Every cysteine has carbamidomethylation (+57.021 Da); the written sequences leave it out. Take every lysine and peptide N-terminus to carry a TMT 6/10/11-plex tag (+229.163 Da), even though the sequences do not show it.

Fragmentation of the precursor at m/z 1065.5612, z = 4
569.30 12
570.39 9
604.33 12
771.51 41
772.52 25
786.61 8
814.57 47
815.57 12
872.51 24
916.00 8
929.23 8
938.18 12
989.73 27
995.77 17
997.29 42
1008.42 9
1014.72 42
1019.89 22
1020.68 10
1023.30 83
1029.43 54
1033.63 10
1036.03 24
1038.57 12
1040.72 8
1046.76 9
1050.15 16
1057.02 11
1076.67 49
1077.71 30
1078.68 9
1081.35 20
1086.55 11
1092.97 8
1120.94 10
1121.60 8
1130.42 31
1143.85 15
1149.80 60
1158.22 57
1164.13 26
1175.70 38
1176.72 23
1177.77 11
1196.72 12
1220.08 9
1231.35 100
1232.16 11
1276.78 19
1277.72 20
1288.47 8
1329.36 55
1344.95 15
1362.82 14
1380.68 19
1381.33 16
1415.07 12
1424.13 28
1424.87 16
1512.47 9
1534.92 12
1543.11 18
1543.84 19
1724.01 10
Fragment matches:
* 604.33 = b4
* 771.51 = y7
* 772.52 = y7 isotope
* 786.61 = y15 2+ or a6
* 814.57 = b6
* 815.57 = b6 isotope
* 872.51 = y8
* 1076.67 = y10
* 1077.71 = y10 isotope
* 1086.55 = b19 2+
* 1130.42 = b31 3+
* 1175.70 = y11 or b9
* 1276.78 = y12
* 1277.72 = y37 3+
* 1344.95 = b24 2+
* 1380.68 = b25 2+
* 1424.13 = b26 2+
* 1543.11 = y30 2+ or b28 2+
* 1543.84 = b13
Putative IDs: {"TVSSPIPYTPSPSSSRPISPGLSYASHTVGFTPPTSLTR": 0.90}
Calculated mass: 4258.2113 Da
Error: +1.0 ppm
Backbone bonds with an ion: 12 of 38

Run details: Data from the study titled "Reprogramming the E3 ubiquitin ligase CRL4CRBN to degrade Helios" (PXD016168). Sample species: Homo sapiens. The sample: run type: fraction series; strain: Jurkat; material: cells; health: T-cell acute lymphoblastic leukemia cell line; time: 4 hours; tmt channels: vehicle (DMSO) x3, ALV1 1 µM, ALV2 1 µM; fraction: 16. Protease: trypsin. Setup: Orbitrap Fusion Lumos, CID. Fragment tolerance: 0.5 m/z.